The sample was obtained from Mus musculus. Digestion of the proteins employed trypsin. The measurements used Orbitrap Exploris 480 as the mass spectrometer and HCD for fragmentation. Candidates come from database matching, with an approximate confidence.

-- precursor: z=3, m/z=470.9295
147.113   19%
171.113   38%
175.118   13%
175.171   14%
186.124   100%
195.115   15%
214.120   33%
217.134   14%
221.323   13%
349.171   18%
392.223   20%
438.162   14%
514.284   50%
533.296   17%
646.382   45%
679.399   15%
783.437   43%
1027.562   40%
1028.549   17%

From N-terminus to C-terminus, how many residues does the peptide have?
The peptide has 13 residues.

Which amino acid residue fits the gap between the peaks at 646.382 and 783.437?
Peak-to-peak difference 137.055; matches histidine (H), residue mass 137.059.

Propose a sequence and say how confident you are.
AVNVPFHLALSDK (99%)

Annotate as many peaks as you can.
147.113,y1
171.113,b2
186.124,VN-CO internal
214.120,VN internal
349.171,y3
392.223,y7(2+)
514.284,y9(2+)
533.296,y5
646.382,y6
679.399,PFHLAL internal
783.437,y7
1027.562,y9

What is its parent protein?
Rab3 GTPase-activating protein non-catalytic subunit (Rab3gap2, Q8BMG7), residues 532 to 544.

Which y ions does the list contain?
y1, y3, y5, y6, y7 and y9.

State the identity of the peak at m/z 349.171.
The peak at m/z 349.171 comes from y3, that is, the last 3 residues (SDK), charge 1+.